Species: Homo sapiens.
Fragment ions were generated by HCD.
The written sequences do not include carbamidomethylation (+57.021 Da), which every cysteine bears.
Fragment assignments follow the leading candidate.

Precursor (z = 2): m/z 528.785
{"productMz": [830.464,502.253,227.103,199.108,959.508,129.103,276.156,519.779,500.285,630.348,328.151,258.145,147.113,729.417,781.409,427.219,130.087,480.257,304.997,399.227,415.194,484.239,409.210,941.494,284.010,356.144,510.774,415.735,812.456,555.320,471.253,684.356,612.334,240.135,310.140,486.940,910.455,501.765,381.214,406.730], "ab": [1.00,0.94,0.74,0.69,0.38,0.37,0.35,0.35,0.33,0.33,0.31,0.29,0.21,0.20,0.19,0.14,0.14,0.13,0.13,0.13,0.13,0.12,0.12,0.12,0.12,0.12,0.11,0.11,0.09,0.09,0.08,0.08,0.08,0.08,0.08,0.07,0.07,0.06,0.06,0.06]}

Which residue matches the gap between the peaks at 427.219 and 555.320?
The spacing of 128.101 matches lysine (K), whose residue mass is 128.095.

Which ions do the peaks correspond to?
- 147.113: y1
- 276.156: y2
- 502.253: y4
- 630.348: y5
- 729.417: y6
- 830.464: y7
- 415.735: y7^2+
- 959.508: y8
- 480.257: y8^2+
- 227.103: b2
- 328.151: b3
- 427.219: b4
- 555.320: b5
- 781.409: b7
- 910.455: b8
- 129.103: y1-18
- 130.087: y1-17
- 258.145: y2-18
- 484.239: y4-18
- 612.334: y5-18
- 812.456: y7-18
- 406.730: y7-18^2+
- 941.494: y8-18
- 471.253: y8-18^2+
- 310.140: b3-18
- 409.210: b4-18
- 199.108: a2
- 399.227: a4
- 519.779: prec-18^2+
- 356.144: int(PEE)

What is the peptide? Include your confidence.
PETVKPEEK - confident, 99%